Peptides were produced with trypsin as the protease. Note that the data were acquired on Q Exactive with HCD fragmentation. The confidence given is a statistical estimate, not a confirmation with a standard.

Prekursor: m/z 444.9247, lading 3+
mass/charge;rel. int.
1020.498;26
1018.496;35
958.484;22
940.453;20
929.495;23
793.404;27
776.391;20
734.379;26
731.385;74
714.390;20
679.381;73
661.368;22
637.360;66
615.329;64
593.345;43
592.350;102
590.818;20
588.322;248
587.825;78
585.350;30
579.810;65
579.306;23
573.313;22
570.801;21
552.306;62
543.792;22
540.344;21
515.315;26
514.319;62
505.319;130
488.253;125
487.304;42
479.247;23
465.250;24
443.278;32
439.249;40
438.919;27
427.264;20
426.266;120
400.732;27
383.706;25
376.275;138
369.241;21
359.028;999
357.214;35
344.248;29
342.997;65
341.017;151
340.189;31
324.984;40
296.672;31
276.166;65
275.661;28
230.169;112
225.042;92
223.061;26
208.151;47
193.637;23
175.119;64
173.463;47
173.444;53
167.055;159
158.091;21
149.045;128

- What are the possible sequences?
  (tmt)-RGPNSSEK(tmt)
Est. probability: 0.99

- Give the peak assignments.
  376.275 is y1+ | 505.319 is y2+ | 592.350 is y3+ | 679.381 is y4+ | 340.189 is y4++ | 193.637 is b1++ | 540.344 is b3+ | 479.247 is b7++ | 487.304 is y2-H2O+ | 661.368 is y4-H2O+ | 776.391 is y5-NH3+ | 929.495 is y7-H2O+ | 465.250 is y7-H2O++ | 426.266 is b2-NH3+ | 637.360 is b4-NH3+ | 940.453 is b7-NH3+ | 438.919 is precursor-H2O+++ | 439.249 is precursor-NH3+++ | 230.169 is intact tag

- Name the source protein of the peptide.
  Small ribosomal subunit protein eS30z/eS30y/eS30x (RPS30A, P49689), residues 55 to 62.

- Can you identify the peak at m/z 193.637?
  What appears at m/z 193.637 is b1++, namely the first residue (R), charge 2+.

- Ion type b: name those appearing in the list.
  b1, b3 and b7.